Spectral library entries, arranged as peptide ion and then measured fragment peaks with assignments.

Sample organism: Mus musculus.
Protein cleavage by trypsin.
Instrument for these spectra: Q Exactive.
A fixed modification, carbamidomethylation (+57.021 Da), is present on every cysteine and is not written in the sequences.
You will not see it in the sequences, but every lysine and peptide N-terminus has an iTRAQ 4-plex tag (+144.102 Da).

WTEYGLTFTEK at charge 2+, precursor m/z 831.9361
- 110.071[8]
- 120.081[11] imm. F
- 130.065[5]
- 136.076[10] imm. Y
- 145.108[68] whole tag
- 159.092[25] imm. W
- 175.119[7]
- 221.128[6] internal TF-CO
- 228.182[8]
- 231.097[7] internal TE
- 246.156[4]
- 246.193[6]
- 249.123[7] internal TF
- 254.150[7] internal GLT-H2O
- 270.122[4]
- 272.159[7] internal GLT
- 275.102[4]
- 290.212[4]
- 291.214[100] y_1
- 303.194[12] a_1
- 331.188[46] b_1
- 332.160[4] internal TFT-H2O
- 350.170[4] internal TFT
- 363.214[4]
- 402.246[20] y_2-H2O
- 414.228[6] b_2-H2O
- 417.213[8]
- 420.257[42] y_2
- 432.237[14] b_2
- 433.171[4]
- 435.225[4] internal YGLT
- 451.180[5] internal TEYG
- 462.283[9]
- 489.259[4]
- 503.296[7] y_3-H2O
- 517.253[10]
- 521.305[64] y_3
- 533.284[17] a_3
- 543.268[9] b_3-H2O
- 546.256[5]
- 555.322[4]
- 561.279[51] b_3
- 599.342[6]
- 622.404[5]
- 650.357[6] y_4-H2O
- 668.367[36] y_4
- 696.347[9] a_4
- 724.341[14] b_4
- 751.411[7] y_5-H2O
- 763.351[5] b_5-H2O
- 769.422[40] y_5
- 781.364[32] b_5
- 866.451[6] a_6
- 882.505[12] y_6
- 894.448[9] b_6
- 921.516[5] y_7-H2O
- 939.526[27] y_7
- 977.485[8] b_7-H2O
- 1102.588[19] y_8
- 1213.621[5] y_9-H2O
- 1231.634[7] y_9
- 1332.679[8] y_10
- 1500.745[4]
- 1518.758[8]
Certainty: confident

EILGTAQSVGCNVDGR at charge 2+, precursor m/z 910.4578
- 112.087[2] imm. R-NH3
- 145.108[14] whole tag
- 158.092[7] y_1-NH3
- 172.108[2] internal AQ-CO
- 173.092[2] internal TA
- 175.119[8] y_1
- 186.124[2] internal NV-CO
- 198.087[2]
- 200.103[2] internal AQ
- 212.103[2]
- 214.118[2] internal NV
- 215.114[6] y_2-NH3
- 218.059[4] internal GC
- 232.140[86] y_2
- 246.157[34] a_1
- 254.150[2]
- 272.147[2]
- 273.150[3]
- 274.152[100] b_1
- 275.081[3] internal CN
- 312.132[2]
- 330.141[4] y_3-NH3
- 332.102[5] internal GCN
- 340.161[2]
- 341.230[2]
- 347.167[6] y_3
- 359.241[14] a_2
- 374.148[2] internal CNV
- 386.254[5]
- 387.236[54] b_2
- 403.175[3]
- 431.170[5] internal VGCN
- 446.236[3] y_4
- 472.325[8] a_3
- 500.320[20] b_3
- 543.252[5] y_5-NH3
- 546.197[2]
- 557.342[14] b_4
- 560.280[6] y_5
- 614.361[3]
- 630.395[2] a_5
- 640.379[13] b_5-H2O
- 658.391[5] b_5
- 711.416[4] b_6-H2O
- 720.309[3] y_6
- 729.427[4] b_6
- 746.452[2]
- 760.305[4] y_7-NH3
- 777.330[14] y_7
- 857.487[2] b_7
- 876.400[7] y_8
- 926.504[2] b_8-H2O
- 963.432[14] y_9
- 1073.478[2] y_10-H2O
- 1074.466[5] y_10-NH3
- 1091.490[7] y_10
- 1162.526[11] y_11
- 1263.572[6] y_12
- 1302.585[3] y_13-H2O
- 1303.575[3] y_13-NH3
- 1320.596[24] y_13
- 1433.679[12] y_14
- 1546.764[5] y_15
- 1675.806[4]
Certainty: confident

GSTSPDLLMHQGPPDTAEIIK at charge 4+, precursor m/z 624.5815
- 102.055[6] imm. E
- 110.071[15] imm. H
- 120.081[4]
- 133.043[10]
- 136.076[9]
- 145.108[9] whole tag
- 173.092[5] internal TA
- 175.119[6]
- 197.129[7]
- 199.180[4]
- 201.087[7] internal AE
- 213.087[8] internal PD
- 215.139[7]
- 229.154[6]
- 266.126[4] internal HQ
- 291.215[99] y_1
- 296.124[7]
- 310.140[7] internal PPD
- 348.236[5]
- 350.134[10]
- 351.137[17]
- 362.252[10]
- 367.162[5] internal GPPD
- 380.710[6]
- 393.177[7]
- 404.299[100] y_2
- 422.216[4]
- 441.223[5]
- 459.231[12] b_4-H2O
- 477.243[19] b_4
- 517.311[4]
- 517.384[36] y_3
- 535.301[5]
- 592.325[13]
- 592.801[4]
- 600.813[8]
- 604.344[7]
- 605.348[7]
- 628.417[11] y_4-H2O
- 632.278[4]
- 646.427[26] y_4
- 656.329[15] b_11²⁺
- 663.360[40]
- 676.331[5] b_12-NH3²⁺
- 684.342[4]
- 684.839[49] b_12²⁺
- 689.323[38] b_6
- 717.464[5] y_5
- 733.368[10] b_13²⁺
- 802.409[28] b_7
- 839.405[21] b_15²⁺
- 846.358[4]
- 859.484[8]
- 867.925[5]
- 880.925[20] b_16-H2O²⁺
- 888.486[4]
- 889.928[5] b_16²⁺
- 915.492[22] b_8
- 925.450[5] b_17²⁺
- 989.969[6] b_18²⁺
- 1046.532[19] b_9
- 1183.588[5] b_10
- 1311.648[5] b_11
- 1368.671[6] b_12
Certainty: confident

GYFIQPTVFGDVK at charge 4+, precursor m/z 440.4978
- 101.071[11] imm. Q
- 102.055[7]
- 110.071[11]
- 120.081[79] imm. F
- 129.066[6]
- 136.076[26] imm. Y
- 145.109[23] whole tag
- 154.047[9]
- 158.092[5]
- 171.113[18] internal PT-CO
- 173.129[11] internal TV-CO
- 175.119[35]
- 181.097[29] internal PT-H2O
- 183.113[6] internal TV-H2O
- 187.108[5]
- 199.108[14] internal PT
- 201.033[6]
- 201.123[6] internal TV
- 202.130[10] b_1
- 218.059[6]
- 228.053[17]
- 244.177[5]
- 246.196[8]
- 255.146[11]
- 258.194[5]
- 259.154[5]
- 274.152[17]
- 280.166[8]
- 288.203[15]
- 290.161[7]
- 291.215[100] y_1
- 297.106[14]
- 299.125[10]
- 301.199[5]
- 309.073[8]
- 309.156[5]
- 310.141[5]
- 320.125[6] internal FGD
- 337.201[11] a_2
- 362.253[7]
- 365.194[33] b_2
- 374.252[8]
- 377.051[11]
- 387.235[8]
- 390.283[62] y_2
- 395.064[5]
- 405.046[7]
- 405.123[5]
- 405.191[6]
- 422.280[18]
- 423.054[6]
- 423.225[5]
- 484.267[42] a_3
- 512.263[90] b_3
- 562.333[22] y_4
- 597.350[10] a_4
- 600.348[7]
- 625.345[32] b_4
- 642.372[7]
- 709.403[15] y_5
- 715.379[7]
- 753.404[23] b_5
- 808.474[11] y_6
- 1380.990[5]
Certainty: confident

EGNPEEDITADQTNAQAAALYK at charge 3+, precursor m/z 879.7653
- 101.071[5] imm. Q
- 110.071[5]
- 133.060[4]
- 136.076[8] imm. Y
- 138.055[9]
- 145.109[15] whole tag
- 155.081[4]
- 158.092[4]
- 175.118[9]
- 200.103[6] internal AQ
- 213.087[5]
- 214.119[8] internal AAA
- 216.097[7] internal TN
- 227.102[7] internal PE
- 244.093[9] internal DQ
- 246.156[6] a_1
- 246.193[5]
- 255.145[4]
- 271.140[7] internal AQA
- 274.152[13] b_1
- 287.135[6] internal TNA
- 288.118[7] internal TAD
- 291.215[71] y_1
- 297.155[5]
- 310.102[6]
- 315.129[5] internal ADQ
- 325.150[5]
- 327.130[9]
- 331.173[5] b_2
- 336.159[5]
- 342.177[4] internal AQAA
- 343.106[6]
- 356.144[5] internal PEE
- 398.166[8] internal GNPE
- 417.221[10] a_3
- 422.253[4]
- 428.189[5] b_3-NH3
- 445.216[80] b_3
- 454.278[77] y_2
- 471.172[11] internal PEED
- 542.270[10] b_4
- 556.256[5]
- 565.260[6]
- 567.362[32] y_3
- 638.399[28] y_4
- 643.317[5] a_5
- 647.320[5]
- 671.312[26] b_5
- 709.438[29] y_5
- 772.357[6] a_6
- 780.475[26] y_6
- 800.355[26] b_6
- 891.513[10] y_7-NH3
- 897.372[7] b_7-H2O
- 898.361[5] b_7-NH3
- 908.533[6] y_7
- 915.381[100] b_7
- 979.569[5] y_8
- 1028.466[28] b_8
- 1093.612[5] y_9
- 1111.502[14] b_9-H2O
- 1129.516[12] b_9
- 1182.539[5] b_10-H2O
- 1315.579[8] b_11
Certainty: confident

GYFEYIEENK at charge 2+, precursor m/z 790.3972
- 120.081[14] imm. F
- 136.076[27] imm. Y
- 145.109[66] whole tag
- 159.092[16]
- 174.135[26] a_1
- 175.119[15]
- 202.130[61] b_1
- 228.183[18]
- 246.156[18]
- 260.136[26]
- 274.153[16]
- 277.118[13] internal FE
- 291.215[96] y_1
- 303.179[16]
- 337.199[46] a_2
- 348.237[10]
- 357.262[16]
- 365.194[64] b_2
- 388.232[20] y_2-NH3
- 388.268[100]
- 402.211[16]
- 405.257[58] y_2
- 407.203[11]
- 416.262[11]
- 440.182[12] internal YFE
- 476.212[24]
- 484.268[45] a_3
- 505.205[11]
- 512.263[46] b_3
- 516.290[23] y_3-H2O
- 534.300[27] y_3
- 535.264[23]
- 545.306[30]
- 546.309[62]
- 613.314[13] a_4
- 618.300[25]
- 630.299[47]
- 636.310[15]
- 641.306[100] b_4
- 645.332[20] y_4-H2O
- 659.392[21]
- 663.344[50] y_4
- 719.409[11]
- 731.413[15]
- 749.397[13]
- 776.366[11]
- 776.427[22] y_5
- 777.402[70]
- 802.349[32]
- 804.370[45] b_5
- 825.374[18]
- 837.402[18]
- 939.491[23] y_6
- 1030.464[11]
- 1068.532[12] y_7
- 1104.585[18]
- 1163.495[12]
- 1173.588[24]
- 1287.642[11]
- 1306.606[11]
- 1307.590[15]
- 1417.669[10]
- 1434.697[27]
- 1435.692[67]
Certainty: confident